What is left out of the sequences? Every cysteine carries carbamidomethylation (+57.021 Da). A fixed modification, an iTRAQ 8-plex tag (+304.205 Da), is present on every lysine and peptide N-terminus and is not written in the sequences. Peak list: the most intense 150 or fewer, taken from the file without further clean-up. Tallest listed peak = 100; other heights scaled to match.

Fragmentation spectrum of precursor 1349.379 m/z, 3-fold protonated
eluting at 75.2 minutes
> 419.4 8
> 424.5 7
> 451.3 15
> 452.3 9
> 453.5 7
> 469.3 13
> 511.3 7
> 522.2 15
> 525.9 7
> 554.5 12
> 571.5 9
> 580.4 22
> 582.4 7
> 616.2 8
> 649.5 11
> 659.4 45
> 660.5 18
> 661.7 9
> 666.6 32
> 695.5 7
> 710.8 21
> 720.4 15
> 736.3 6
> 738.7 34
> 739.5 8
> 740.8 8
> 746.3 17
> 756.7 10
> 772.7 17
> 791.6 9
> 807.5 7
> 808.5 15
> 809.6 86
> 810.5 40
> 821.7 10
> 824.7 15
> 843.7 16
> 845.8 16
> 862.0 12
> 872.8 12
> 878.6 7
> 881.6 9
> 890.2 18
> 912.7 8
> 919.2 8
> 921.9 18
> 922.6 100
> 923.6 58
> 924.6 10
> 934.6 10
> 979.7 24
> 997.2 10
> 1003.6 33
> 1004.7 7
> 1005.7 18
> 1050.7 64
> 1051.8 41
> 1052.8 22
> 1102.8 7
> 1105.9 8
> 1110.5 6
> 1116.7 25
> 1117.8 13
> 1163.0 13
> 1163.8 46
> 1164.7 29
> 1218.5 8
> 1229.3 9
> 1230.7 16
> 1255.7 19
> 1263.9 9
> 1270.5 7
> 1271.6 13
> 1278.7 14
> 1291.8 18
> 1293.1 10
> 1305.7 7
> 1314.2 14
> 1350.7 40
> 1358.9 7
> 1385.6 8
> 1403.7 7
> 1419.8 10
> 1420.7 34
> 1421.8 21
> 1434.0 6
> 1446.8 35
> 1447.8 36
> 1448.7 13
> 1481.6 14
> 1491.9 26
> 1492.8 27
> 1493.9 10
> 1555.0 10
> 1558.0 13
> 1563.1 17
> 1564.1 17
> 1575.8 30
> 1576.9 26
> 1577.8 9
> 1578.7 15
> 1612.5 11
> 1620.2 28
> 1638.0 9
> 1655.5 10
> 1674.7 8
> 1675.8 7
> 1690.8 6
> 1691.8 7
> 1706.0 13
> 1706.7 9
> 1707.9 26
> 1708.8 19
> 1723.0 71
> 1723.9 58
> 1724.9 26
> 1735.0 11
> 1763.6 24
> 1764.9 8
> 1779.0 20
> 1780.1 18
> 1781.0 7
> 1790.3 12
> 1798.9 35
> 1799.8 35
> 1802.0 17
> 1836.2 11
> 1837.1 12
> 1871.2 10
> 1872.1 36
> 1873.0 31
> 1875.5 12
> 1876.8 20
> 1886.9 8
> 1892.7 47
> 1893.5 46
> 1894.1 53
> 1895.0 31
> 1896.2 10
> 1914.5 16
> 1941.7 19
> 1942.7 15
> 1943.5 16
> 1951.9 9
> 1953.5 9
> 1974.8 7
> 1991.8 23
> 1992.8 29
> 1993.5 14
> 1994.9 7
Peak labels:
y1	451.3
b8 2+	525.9
b2	580.4
b9 2+	582.4
y8 2+	616.2
b3-H2O	649.5
y3	659.4
y3 isotope	660.5
y9 2+	666.6
y4	772.7
b5	809.6
b5 isotope	810.5
y5	843.7
y12 2+	862.0
b6	922.6
b6 isotope	923.6
b7	979.7
y6	1003.6
y6 isotope	1004.7
b8	1050.7
b8 isotope	1051.8
y7	1116.7
y7 isotope	1117.8
b20 2+	1163.0
b9	1163.8
b9 isotope	1164.7
y8	1230.7
b10	1291.8
b11-NH3	1403.7
b11	1420.7
b11 isotope	1421.8
y10	1446.8
y10 isotope	1447.8
b12	1491.9
b12 isotope	1492.8
y26 2+	1563.1
y11	1575.8
y11 isotope	1576.9
b28 2+	1638.0
y12-NH3	1706.0
b14	1707.9
b14 isotope	1708.8
y12	1723.0
y12 isotope	1723.9
b15	1779.0
b15 isotope	1780.1
First choice: FQSAAIGALQEASEAYLVGLFEDTNLCAIHAK
Chance of being right: 99%
Mods: only the fixed ones | Formula: C167[13C]14H285N45[15N]2O55S | Calculated monoisotopic mass: 4045.1080 Da | Explained intensity: 47% | Bonds covered: 22 of 31 | Precursor neutral mass: 4045.115 Da | Stretches of unproven order: F1-Q2, S3-A5, S13-E14, Y16-L20, H30-A31

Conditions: The specimen is from Rattus rattus. Conditions of this sample: material: INS-1E insulinoma cells; strain: INS-1E. The protease here was trypsin. Recorded with CID fragmentation (instrument: LTQ Orbitrap Velos). The fragment scans are low resolution (about ±0.5 m/z).